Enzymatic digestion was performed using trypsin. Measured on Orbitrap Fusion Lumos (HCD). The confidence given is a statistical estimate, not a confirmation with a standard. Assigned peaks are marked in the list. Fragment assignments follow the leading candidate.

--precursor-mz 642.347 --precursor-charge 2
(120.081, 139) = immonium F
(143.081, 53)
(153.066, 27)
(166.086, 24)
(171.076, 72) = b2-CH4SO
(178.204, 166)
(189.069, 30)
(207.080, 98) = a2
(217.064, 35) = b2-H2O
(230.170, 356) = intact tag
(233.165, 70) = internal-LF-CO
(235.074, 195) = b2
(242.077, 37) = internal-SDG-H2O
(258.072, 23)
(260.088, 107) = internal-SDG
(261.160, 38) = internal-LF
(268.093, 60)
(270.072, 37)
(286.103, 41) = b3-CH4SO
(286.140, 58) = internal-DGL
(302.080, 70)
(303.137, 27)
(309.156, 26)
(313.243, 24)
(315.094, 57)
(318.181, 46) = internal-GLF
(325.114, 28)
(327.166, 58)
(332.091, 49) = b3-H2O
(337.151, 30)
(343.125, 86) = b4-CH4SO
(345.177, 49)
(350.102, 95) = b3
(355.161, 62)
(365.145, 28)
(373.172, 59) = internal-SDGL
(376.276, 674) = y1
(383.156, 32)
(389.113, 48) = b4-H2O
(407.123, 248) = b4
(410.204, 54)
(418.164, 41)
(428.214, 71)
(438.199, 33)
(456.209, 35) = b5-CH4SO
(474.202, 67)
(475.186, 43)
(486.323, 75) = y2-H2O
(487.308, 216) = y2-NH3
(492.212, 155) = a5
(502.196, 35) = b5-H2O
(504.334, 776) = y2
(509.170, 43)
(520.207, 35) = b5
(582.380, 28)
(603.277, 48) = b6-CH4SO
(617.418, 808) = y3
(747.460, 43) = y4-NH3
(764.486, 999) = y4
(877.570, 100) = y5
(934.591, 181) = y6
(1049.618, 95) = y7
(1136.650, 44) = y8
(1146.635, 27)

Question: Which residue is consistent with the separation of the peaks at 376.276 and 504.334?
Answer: Observed difference: 128.058. Matching residue: glutamine (Q). Residue mass: 128.059.

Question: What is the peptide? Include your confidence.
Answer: M[Oxidation]SDGLFLQK[TMT6plex] [99%]

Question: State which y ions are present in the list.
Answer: y1, y2, y3, y4, y5, y6, y7 and y8.

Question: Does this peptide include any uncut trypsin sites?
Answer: Zero missed sites.

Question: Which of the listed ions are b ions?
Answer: b2, b3, b4 and b5.